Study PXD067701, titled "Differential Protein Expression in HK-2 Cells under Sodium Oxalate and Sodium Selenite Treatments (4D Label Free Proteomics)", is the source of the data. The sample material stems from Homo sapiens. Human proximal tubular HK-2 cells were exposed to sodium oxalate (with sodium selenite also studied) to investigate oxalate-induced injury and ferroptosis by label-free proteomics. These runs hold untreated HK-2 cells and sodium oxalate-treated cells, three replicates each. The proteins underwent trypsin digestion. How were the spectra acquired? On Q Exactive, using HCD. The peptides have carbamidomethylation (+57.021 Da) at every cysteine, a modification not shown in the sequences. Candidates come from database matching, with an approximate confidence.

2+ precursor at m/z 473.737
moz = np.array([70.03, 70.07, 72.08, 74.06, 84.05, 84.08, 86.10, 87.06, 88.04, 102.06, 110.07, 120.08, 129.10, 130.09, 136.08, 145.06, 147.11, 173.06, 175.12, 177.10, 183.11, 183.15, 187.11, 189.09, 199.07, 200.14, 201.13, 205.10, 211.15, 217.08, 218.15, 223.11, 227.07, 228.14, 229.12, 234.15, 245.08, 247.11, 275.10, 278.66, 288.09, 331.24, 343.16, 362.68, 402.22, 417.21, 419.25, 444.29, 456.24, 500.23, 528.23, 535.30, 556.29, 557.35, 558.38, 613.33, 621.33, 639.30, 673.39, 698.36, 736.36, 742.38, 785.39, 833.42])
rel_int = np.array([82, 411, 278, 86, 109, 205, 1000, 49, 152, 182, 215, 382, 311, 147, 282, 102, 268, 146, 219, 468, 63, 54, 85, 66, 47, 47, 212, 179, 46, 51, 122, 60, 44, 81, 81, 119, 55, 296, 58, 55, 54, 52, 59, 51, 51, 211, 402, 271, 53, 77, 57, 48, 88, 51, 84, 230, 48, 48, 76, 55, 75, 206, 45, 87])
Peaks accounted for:
  175.12 y1
  419.25 y3
  278.66 y4²⁺
  613.33 y5
  742.38 y6
  205.10 b2
  528.23 b5
  402.22 y3-NH3
  362.68 y6-H2O²⁺
  177.10 a2
  500.23 a5
  70.07 Imm-P
  84.05 Imm-E-H2O
  102.06 Imm-E
  110.07 Imm-H
  120.08 Imm-F
First choice: GFEGHPFR
How sure: 0.99
PTMs: none
Molecular formula: C44H59N13O11
Calculated mass: 945.4457 Da
Matched intensity: 35%
Bond coverage: 5 of 7
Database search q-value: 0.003